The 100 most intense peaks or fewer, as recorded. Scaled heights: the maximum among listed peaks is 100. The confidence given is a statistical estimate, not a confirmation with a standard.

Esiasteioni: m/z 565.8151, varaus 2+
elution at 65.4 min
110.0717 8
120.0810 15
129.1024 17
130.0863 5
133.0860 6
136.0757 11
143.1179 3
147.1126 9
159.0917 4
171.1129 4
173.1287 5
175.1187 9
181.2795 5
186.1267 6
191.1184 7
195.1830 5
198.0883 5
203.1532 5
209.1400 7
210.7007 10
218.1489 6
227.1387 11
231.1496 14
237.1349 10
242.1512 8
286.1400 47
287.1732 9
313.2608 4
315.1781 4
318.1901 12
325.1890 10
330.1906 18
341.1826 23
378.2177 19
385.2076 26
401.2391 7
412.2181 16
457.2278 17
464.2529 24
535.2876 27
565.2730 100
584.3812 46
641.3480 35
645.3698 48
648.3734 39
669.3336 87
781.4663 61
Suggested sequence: [Formyl]-VVNAALALGM[Oxidation]K (confidence 90%)
Modified residues: formylation on the N-terminus and oxidation on M10
Precursor mass error: -0.8 ppm
Explained intensity: 22%
Cleavages seen: 7 of 10
Peak identities: 147.1126 is y1, 464.2529 is y4, 535.2876 is y5, 648.3734 is y6, 227.1387 is b2, 341.1826 is b3, 412.2181 is b4, 129.1024 is y1-H2O, 130.0863 is y1-NH3, 287.1732 is y3-CH4SO, 242.1512 is ALG internal

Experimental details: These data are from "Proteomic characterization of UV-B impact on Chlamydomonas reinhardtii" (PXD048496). Sample origin: Chlamydomonas reinhardtii. Sample details: material: cells, membrane-enriched pellet; treatment: UV-B; time: 16 h; medium: High Salt Medium. Protein digestion was performed with trypsin. Data were collected on Q Exactive HF.